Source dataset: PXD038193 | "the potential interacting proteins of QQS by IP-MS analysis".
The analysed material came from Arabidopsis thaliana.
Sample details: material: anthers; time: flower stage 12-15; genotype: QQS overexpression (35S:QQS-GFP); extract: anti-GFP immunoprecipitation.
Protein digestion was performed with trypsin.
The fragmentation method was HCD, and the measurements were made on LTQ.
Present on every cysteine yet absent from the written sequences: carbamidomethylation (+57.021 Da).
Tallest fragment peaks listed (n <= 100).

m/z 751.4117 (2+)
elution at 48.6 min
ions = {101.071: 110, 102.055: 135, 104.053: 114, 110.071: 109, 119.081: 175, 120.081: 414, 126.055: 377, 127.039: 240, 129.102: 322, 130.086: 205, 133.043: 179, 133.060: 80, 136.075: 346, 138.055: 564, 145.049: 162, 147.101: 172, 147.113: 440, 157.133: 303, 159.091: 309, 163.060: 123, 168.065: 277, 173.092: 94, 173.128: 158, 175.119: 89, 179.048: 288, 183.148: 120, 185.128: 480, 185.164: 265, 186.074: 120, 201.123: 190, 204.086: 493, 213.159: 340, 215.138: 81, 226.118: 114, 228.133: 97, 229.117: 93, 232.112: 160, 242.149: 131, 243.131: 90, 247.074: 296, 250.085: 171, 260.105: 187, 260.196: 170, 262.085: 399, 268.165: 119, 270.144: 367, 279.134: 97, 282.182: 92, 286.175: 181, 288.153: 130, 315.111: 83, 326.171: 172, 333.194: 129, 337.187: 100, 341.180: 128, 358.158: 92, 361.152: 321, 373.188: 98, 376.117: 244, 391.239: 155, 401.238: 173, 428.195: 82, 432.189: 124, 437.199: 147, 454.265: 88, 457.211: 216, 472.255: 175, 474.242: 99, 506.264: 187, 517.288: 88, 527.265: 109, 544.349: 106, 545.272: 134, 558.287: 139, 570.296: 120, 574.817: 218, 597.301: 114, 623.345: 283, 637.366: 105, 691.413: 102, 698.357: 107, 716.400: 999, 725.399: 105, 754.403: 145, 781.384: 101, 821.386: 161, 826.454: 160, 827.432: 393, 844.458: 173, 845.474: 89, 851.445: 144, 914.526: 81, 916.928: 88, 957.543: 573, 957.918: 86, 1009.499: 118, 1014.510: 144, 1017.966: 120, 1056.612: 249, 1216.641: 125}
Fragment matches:
ion	m/z
y1	147.113
y2	260.196
y3	391.239
y4	506.264
y6	716.400
y7	844.458
y8	957.543
y9	1056.612
y10	1216.641
b2	185.128
b3	286.175
b5	545.272
y1-18	129.102
y1-17	130.086
y7-18	826.454
y7-17	827.432
b3-18	268.165
b4-18	428.195
b5-18	527.265
a2	157.133
int(PID)	326.171
int(TCV)	361.152
int(CVI)	373.188
int(ATCV)	432.189
int(PIDM)	457.211
int(PIDMI)	570.296
immonium Q	101.071
immonium M	104.053
immonium C(cam)	133.043
First choice: LATCVIQPIDMIK
Match confidence: high
Modified residues: only the fixed ones; Chemical formula: C66H116N16O19S2; Calculated mass: 1500.8044 Da; Precursor error: +3.0 ppm; Backbone bonds with an ion: 10 of 12; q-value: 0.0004; Specificity: one end was not made by the enzyme